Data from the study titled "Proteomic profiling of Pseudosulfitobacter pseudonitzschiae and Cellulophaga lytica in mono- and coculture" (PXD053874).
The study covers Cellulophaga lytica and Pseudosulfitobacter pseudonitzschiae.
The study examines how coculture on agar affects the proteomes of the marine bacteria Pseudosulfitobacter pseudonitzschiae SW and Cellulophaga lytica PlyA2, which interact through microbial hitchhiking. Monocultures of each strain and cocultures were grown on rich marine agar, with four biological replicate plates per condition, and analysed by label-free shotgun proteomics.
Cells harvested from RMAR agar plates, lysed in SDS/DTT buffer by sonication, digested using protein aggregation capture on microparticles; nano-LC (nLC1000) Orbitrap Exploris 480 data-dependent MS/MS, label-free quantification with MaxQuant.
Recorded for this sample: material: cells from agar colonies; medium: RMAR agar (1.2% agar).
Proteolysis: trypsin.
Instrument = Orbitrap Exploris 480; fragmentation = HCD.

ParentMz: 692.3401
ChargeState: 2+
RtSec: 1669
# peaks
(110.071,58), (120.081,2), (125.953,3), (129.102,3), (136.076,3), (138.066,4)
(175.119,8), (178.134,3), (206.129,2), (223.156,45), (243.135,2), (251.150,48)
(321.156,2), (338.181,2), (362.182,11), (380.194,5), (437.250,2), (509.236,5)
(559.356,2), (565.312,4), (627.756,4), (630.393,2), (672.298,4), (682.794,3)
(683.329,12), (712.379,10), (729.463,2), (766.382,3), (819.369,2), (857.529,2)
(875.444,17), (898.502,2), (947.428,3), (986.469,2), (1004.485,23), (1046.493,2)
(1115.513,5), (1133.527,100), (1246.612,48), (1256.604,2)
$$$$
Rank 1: HLEEYFQVYR
Match probability: 0.99
Mods: none | Molecular formula: C65H90N16O18 | Monoisotopic mass: 1382.6619 Da | Error: +2.7 ppm | Cleavages seen: 9 of 9 | Protein: Acetate--CoA ligase (Celly_1908, F0RCN4) | Taxon: Cellulophaga lytica | Residues whose order the peaks leave open: none
Annotation:
110.07,immonium H
120.08,immonium F
136.08,immonium Y
175.12,y1
223.16,a2
243.14,internal-LE
251.15,b2
321.16,y2-NH3
338.18,y2
362.18,b3-H2O
380.19,b3
437.25,y3
509.24,b4
565.31,y4
672.30,b5
683.33,parent-H2O 2+
712.38,y5
819.37,b6
875.44,y6
947.43,b7
986.47,y7-H2O
1004.49,y7
1046.49,b8
1115.51,y8-H2O
1133.53,y8
1246.61,y9